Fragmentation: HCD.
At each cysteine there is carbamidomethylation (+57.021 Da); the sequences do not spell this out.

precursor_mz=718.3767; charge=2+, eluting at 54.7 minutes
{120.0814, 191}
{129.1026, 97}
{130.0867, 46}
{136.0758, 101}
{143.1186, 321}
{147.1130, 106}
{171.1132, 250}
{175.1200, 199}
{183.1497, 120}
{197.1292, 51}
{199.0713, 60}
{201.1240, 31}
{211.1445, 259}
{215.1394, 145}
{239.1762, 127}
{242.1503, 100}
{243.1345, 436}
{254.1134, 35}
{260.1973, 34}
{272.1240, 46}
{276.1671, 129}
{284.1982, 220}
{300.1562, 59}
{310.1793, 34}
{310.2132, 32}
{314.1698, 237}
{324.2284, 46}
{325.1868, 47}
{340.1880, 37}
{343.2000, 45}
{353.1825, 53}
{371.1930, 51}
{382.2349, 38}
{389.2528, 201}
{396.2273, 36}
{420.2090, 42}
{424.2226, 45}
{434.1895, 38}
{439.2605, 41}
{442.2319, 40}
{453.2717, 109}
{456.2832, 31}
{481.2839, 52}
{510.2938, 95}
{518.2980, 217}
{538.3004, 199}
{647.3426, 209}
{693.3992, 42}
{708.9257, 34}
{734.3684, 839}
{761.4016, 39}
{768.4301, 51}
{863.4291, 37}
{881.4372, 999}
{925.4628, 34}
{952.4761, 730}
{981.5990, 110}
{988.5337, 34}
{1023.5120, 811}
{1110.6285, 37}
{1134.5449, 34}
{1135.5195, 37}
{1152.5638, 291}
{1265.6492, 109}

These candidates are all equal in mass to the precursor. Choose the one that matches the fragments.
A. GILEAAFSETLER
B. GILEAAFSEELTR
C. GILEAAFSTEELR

Answer: B

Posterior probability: 0.99
Matched peaks: 175.1200 y1 +R; 276.1671 y2 +T; 389.2528 y3 +L; 518.2980 y4 +E; 647.3426 y5 +E; 734.3684 y6 +S; 881.4372 y7 +F; 952.4761 y8 +A; 1023.5120 y9 +A; 1152.5638 y10 +E; 1265.6492 y11 +L; 171.1132 b2 +GI; 284.1982 b3 +L; 863.4291 y7-H2O; 1134.5449 y10-H2O; 1135.5195 y10-NH3; 143.1186 a2; 197.1292 internal LT-H2O; 215.1394 internal LT; 243.1345 internal LE; 254.1134 internal EAA-H2O; 272.1240 internal EAA; 314.1698 internal LEA; 120.0814 immonium F